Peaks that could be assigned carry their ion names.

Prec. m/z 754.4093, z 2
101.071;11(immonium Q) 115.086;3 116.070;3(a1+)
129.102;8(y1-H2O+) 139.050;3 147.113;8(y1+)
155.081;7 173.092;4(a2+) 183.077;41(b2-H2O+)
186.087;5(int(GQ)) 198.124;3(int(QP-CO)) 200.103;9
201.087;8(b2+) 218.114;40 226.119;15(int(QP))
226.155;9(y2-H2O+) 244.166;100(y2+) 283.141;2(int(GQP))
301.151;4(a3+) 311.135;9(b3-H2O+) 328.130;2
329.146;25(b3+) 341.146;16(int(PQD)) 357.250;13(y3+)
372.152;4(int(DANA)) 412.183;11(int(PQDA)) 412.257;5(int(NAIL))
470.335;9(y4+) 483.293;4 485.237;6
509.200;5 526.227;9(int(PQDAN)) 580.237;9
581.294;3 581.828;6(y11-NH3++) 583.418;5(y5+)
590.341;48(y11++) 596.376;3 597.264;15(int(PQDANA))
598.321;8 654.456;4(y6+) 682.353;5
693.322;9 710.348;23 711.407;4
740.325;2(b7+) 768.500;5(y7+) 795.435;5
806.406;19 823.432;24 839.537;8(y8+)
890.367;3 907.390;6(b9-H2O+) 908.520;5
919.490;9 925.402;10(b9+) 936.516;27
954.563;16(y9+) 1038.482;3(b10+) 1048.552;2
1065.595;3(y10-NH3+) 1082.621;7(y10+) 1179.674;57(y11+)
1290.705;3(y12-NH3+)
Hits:
  (ac)-TGQPQDANAILIPK: 85%
Chemical formula: C66H110N18O22
Theoretical neutral mass: 1506.8042 Da
Intensity explained: 69%
Bond coverage: 12 of 13
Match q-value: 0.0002
Observed mass: 1506.804 Da
Stretches of unproven order: T1-G2

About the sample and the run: organism=Prevotella intermedia ATCC 25611 = DSM 20706. The digestion used trypsin. Spectrometer: Orbitrap Fusion Lumos.